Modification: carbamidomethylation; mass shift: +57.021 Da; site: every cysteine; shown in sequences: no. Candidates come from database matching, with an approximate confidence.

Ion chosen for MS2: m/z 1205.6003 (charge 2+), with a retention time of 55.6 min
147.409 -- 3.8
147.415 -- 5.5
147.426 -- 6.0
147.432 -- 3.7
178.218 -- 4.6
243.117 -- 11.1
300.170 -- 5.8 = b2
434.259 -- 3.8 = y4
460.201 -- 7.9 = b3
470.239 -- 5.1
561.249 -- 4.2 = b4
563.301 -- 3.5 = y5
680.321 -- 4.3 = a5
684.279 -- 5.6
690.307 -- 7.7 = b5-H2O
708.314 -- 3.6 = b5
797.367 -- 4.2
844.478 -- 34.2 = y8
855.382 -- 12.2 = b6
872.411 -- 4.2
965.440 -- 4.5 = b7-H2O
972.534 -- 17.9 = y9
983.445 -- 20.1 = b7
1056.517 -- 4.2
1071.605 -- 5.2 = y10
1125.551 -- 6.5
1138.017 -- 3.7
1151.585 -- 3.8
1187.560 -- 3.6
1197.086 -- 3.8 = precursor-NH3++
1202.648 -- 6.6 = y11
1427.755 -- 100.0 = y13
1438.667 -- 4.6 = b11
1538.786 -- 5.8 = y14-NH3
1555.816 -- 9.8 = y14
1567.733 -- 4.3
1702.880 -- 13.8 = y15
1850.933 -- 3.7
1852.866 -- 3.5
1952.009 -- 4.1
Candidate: LWCTFFQPQMVQPALESSLK [99%]
Mods: only the fixed ones | Molecular formula: C111H168N26O30S2 | Precursor error: -0.0 ppm | Share of listed intensity explained: 75% | Cleavages seen: 12 of 19 | Precursor neutral mass: 2409.186 Da

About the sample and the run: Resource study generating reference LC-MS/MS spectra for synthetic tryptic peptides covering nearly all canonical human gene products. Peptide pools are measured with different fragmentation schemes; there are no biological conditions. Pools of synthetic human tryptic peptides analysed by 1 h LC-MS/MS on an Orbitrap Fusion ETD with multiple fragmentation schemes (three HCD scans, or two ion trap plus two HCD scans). Experimental condition: run type: standard. Which fragmentation method? HCD. The peptides are synthetic standards.